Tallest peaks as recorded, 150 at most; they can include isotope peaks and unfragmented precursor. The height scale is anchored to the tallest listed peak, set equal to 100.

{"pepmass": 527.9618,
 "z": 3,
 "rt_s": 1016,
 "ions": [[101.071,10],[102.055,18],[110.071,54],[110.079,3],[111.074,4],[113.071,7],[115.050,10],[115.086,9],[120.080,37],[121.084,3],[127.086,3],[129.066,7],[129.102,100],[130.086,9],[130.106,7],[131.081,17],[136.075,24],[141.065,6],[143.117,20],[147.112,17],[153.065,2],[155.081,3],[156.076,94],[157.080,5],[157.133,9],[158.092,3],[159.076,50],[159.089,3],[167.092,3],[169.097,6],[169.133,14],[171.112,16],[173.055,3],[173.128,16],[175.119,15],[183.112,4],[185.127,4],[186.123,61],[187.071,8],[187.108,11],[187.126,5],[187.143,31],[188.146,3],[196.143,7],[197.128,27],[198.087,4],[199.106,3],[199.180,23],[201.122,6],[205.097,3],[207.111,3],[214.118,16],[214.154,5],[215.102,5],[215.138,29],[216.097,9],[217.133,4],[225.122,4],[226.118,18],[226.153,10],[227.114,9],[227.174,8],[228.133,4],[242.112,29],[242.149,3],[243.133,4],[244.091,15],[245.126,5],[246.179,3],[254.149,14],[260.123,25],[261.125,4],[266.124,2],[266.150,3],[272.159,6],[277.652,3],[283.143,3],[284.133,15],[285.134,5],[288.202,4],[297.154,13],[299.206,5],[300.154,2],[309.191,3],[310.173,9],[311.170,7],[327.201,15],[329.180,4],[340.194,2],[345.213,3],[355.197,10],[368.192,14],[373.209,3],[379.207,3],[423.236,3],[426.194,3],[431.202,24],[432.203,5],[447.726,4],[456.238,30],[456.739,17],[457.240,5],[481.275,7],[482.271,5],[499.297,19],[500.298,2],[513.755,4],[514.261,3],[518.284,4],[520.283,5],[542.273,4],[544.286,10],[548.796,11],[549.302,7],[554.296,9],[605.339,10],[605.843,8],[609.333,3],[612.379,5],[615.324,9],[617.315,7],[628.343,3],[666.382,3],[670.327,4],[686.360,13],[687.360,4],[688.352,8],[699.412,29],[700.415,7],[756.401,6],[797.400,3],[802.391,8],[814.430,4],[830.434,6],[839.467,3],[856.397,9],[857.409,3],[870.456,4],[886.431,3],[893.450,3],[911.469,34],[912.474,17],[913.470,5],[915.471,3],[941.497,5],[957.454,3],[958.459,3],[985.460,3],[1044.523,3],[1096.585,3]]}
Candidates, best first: {"TGTLIGKPQAAIFGAH": "high"}
Modifications: none | Calculated monoisotopic mass: 1580.8675 Da | Precursor mass error: -2.5 ppm | Matched intensity: 43% | Cleavages seen: 13 of 15 | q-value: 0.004 | Precursor neutral mass: 1580.864 Da | Termini: one end was not made by the enzyme | Residues the ladder does not order: T1-G2, P8-Q9
Peak labels: 156.076 (y1), 110.071 (imm H), 159.076 (b2), 120.080 (imm F), 911.469 (y9), 456.238 (y9^2), 242.112 (b3-H2O), 260.123 (b3), 431.202 (y4), 456.739 (y9^2+i), 912.474 (y9+i), 131.081 (a2), 284.133 (y3), 327.201 (b7-H2O^2), 368.192 (int. PQAA), 254.149 (int. GTL-H2O), 297.154 (int. PQA), 686.360 (y7), 548.796 (y11^2), 101.071 (imm Q), 605.339 (y12^2), 544.286 (y5), 355.197 (b4-H2O), 615.324 (y6), 227.114 (y2), 605.843 (y12^2+i), 549.302 (y11^2+i), 481.275 (int. PQAAI), 272.159 (int. GTL), 141.065 (b2-H2O), 520.283 (y10^2), 299.206 (int. IGK), 432.203 (y4+i), 457.240 (y9^2+2i), 285.134 (y3+i), 157.080 (y1+i), 913.470 (y9+2i), 687.360 (y7+i), 447.726 (y9-NH3^2), 261.125 (b3+i), 111.074 (imm H+i), 345.213 (a4), 121.084 (imm F+i), 373.209 (b4), 628.343 (int. PQAAIF), 1096.585 (y11), 266.124 (y3-H2O)

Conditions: Digestion of the proteins employed trypsin. Acquisition: HCD on Q Exactive HF.